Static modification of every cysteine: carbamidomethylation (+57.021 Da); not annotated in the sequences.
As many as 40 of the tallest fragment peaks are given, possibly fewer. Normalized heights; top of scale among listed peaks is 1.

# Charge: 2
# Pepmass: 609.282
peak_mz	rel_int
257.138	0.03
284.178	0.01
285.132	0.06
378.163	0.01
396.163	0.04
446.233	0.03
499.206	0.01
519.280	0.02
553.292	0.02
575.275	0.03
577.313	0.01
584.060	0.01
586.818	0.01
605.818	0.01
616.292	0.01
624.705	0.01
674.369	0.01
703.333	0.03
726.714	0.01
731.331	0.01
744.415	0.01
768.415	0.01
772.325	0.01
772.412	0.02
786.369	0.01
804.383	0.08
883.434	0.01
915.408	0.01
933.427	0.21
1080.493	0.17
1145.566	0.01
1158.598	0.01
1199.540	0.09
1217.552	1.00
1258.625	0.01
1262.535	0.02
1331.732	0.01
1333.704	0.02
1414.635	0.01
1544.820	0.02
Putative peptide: HFETQEAAER
P(correct): 0.99
Modified residues: none; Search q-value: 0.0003; Protein: Polyadenylate-binding protein 1 (Pabpc1, P29341); Position in protein: 144-153; Taxon: Mus musculus; Specificity: one end was not made by the enzyme
Assigned peaks:
257.138,a2
285.132,b2
378.163,int. FET
396.163,b3-H2O
446.233,y4
575.275,y5
703.333,y6
772.325,b6
786.369,y7-H2O
804.383,y7
915.408,y8-H2O
933.427,y8
1080.493,y9
1217.552,parent

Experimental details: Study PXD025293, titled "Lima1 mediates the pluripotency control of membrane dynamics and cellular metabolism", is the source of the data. Organism of origin: Mus musculus. Sample conditions: treatment: proximity-dependent biotinylation of Lima1 interactors; extract: anti-biotin antibody enrichment of biotinylated peptides. Proteins were proteolysed with trypsin. Mass spectrometer used: timsTOF Pro. Charge deconvolution was applied to those fragments whose charge was readable.